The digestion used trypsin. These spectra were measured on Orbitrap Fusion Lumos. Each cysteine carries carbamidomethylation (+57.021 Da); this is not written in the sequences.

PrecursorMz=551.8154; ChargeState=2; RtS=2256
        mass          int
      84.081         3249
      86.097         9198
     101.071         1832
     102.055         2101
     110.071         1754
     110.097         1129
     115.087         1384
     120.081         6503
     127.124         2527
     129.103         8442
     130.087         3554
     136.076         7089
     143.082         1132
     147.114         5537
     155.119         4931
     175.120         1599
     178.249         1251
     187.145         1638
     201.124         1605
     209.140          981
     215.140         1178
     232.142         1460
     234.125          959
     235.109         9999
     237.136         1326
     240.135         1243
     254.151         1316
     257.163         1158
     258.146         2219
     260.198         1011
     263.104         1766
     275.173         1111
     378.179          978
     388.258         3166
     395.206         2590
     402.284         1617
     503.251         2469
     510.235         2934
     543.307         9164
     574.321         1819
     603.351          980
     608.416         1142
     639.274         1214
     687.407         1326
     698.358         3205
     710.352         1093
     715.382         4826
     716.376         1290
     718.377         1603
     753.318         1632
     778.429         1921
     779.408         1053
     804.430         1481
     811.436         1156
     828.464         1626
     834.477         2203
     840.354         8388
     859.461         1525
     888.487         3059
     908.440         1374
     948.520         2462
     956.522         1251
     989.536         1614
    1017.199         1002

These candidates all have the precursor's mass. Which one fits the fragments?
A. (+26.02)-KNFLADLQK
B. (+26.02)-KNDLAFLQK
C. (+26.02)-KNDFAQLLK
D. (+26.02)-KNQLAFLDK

(+26.02)-KNFLADLQK, choice A. Matched ions (b and y): 11 for A, 9 for B, 6 for C and 5 for D.

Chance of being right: 90%
Ion assignments:
- 147.114: y1 +K
- 275.173: y2 +Q
- 388.258: y3 +L
- 574.321: y5 +AD
- 687.407: y6 +L
- 834.477: y7 +F
- 948.520: y8 +N
- 155.119: b1 +(+26.02)-K
- 715.382: b6
- 828.464: b7 +L
- 956.522: b8 +Q
- 129.103: y1-H2O
- 130.087: y1-NH3
- 257.163: y2-H2O
- 258.146: y2-NH3
- 698.358: b6-NH3
- 811.436: b7-NH3
- 127.124: a1
- 543.307: precursor-NH3++
- 84.081: Imm-K-NH3
- 86.097: Imm-L/I
- 101.071: Imm-Q
- 120.081: Imm-F